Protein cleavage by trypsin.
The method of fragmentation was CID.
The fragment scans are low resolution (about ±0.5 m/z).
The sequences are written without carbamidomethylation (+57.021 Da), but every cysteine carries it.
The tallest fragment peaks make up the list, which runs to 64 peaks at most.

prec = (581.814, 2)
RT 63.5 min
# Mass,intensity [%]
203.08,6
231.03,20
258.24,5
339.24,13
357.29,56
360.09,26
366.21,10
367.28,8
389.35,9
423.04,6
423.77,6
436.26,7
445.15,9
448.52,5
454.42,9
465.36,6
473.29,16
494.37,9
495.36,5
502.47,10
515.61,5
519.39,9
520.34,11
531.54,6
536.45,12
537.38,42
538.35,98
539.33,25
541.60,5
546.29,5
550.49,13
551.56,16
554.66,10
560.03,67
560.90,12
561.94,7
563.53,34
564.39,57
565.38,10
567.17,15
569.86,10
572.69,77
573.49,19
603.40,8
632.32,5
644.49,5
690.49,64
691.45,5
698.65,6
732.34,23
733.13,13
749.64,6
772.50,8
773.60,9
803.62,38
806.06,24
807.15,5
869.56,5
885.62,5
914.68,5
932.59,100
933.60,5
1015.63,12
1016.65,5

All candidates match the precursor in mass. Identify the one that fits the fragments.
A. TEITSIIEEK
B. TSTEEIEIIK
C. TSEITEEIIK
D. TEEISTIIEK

D: TEEISTIIEK.

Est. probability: 0.99
Assigned peaks:
389.35,y3
502.47,y4
603.40,y5
690.49,y6
803.62,y7
932.59,y8
531.54,y9(2+)
231.03,b2
360.09,b3
473.29,b4
258.24,y2-H2O
914.68,y8-H2O
869.56,b8-H2O
203.08,a2
445.15,a4
572.69,parent-H2O(2+)
691.45,y6 M+1
933.60,y8 M+1